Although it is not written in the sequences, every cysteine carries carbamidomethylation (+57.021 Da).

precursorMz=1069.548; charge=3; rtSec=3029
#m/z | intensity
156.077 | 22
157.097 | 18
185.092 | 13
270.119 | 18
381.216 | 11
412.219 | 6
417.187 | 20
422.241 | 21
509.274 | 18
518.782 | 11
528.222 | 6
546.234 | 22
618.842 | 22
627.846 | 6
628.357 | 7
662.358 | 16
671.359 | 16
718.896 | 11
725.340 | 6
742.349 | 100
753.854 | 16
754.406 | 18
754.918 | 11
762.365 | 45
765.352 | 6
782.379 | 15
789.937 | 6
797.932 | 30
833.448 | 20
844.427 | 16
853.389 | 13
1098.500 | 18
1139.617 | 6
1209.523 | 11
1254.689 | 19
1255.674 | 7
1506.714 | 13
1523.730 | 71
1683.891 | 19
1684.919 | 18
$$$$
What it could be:
  SPPVQPHTPVTISLGTAPSLQNNQPVEFNH: 0.90
Modifications: none
Chemical formula: C142H220N40O45
Monoisotopic mass: 3205.6156 Da
Share of listed intensity explained: 84%
From protein: Paired amphipathic helix protein Sin3a (SIN3A, Q96ST3)
Taxon: Homo sapiens
Observed mass: 3205.622 Da
Order not shown by the fragments: S1-P2, P3-V4, P6-T8, P9-I12, L14-A17, P18-Q21, N22-Q24, P25-V26
Peak identities: y6 = 742.349; y13 = 1523.730; y13^2 = 762.365; b16-H2O^2 = 797.932; y1 = 156.077; y4 = 546.234; b12-H2O^2 = 618.842; int. PPVQ = 422.241; b17-H2O^2 = 833.448; y3 = 417.187; b17 = 1683.891; b12 = 1254.689; y2 = 270.119; b5 = 509.274; y9 = 1098.500; a2 = 157.097; b13-H2O^2 = 662.358; b8 = 844.427; y13-NH3^2 = 753.854; b13^2 = 671.359; y13-NH3 = 1506.714; y7-NH3 = 853.389; b2 = 185.092; y10-NH3 = 1209.523; b14-H2O^2 = 718.896; b4 = 381.216; y4-H2O = 528.222; b12^2 = 627.846

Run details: Derived from Homo sapiens. Dissociation method: HCD.